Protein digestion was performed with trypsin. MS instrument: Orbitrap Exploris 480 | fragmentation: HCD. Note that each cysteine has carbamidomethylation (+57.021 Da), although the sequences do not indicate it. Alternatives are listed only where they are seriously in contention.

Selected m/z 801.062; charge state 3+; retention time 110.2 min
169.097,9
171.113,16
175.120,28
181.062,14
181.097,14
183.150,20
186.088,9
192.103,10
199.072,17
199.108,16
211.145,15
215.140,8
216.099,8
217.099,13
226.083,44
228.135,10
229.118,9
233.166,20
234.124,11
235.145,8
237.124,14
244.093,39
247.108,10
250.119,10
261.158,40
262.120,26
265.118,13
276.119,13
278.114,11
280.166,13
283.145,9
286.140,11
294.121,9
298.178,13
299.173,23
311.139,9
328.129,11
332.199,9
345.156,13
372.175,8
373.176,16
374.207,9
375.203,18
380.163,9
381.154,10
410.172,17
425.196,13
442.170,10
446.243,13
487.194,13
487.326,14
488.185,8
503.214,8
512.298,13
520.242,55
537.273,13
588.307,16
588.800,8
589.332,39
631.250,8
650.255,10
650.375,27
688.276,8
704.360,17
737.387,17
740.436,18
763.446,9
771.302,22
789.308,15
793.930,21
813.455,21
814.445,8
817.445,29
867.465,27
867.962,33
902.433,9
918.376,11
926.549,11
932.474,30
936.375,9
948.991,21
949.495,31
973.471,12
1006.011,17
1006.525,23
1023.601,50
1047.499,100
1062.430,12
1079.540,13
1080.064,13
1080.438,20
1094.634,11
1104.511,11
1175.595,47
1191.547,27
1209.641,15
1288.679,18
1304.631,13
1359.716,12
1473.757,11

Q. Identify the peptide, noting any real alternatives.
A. ENFNYFLNALKN[Deamidated]DLDTLAER
Chance of being right: 99%

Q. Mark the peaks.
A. [(175.120, "y(1)"), (375.203, "y(3)"), (589.332, "y(5)"), (704.360, "y(6)"), (817.445, "y(7)"), (932.474, "y(8)"), (1047.499, "y(9)"), (1175.595, "y(10)"), (588.307, "y(10)^2+"), (1288.679, "y(11)"), (1359.716, "y(12)"), (1473.757, "y(13)"), (737.387, "y(13)^2+"), (793.930, "y(14)^2+"), (867.465, "y(15)^2+"), (948.991, "y(16)^2+"), (1006.011, "y(17)^2+"), (1079.540, "y(18)^2+"), (244.093, "b(2)"), (226.083, "b(2)-H2O"), (487.194, "b(4)-H2O"), (488.185, "b(4)-NH3"), (650.255, "b(5)-H2O"), (216.099, "a(2)"), (299.173, "internal LNA"), (446.243, "internal FLNA"), (867.962, "y(15)^2+ M+1"), (949.495, "y(16)^2+ M+1")]